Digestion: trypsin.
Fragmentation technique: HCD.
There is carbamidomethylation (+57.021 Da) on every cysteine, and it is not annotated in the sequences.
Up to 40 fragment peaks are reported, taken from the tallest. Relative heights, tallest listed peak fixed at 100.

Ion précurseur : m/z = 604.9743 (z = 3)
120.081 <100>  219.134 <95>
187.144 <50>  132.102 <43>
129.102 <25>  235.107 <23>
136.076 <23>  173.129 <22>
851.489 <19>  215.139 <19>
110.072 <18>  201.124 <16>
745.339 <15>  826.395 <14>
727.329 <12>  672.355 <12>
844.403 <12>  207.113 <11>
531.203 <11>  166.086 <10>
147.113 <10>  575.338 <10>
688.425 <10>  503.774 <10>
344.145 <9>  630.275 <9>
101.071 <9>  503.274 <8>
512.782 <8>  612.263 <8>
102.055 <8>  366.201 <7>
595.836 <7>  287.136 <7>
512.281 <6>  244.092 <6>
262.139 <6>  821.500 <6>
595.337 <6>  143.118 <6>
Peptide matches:
- QYNEAEQVYLSLLDK, probability 90%
Mods: none
Calculated mass: 1811.8941 Da
Error: +3.8 ppm
Share of listed intensity explained: 17%
Bond coverage: 5 of 14
Assigned peaks:
147.113,y_1
262.139,y_2
575.338,y_5
688.425,y_6
851.489,y_7
129.102,y_1-H2O
101.071,a_1
102.055,E immonium
136.076,Y immonium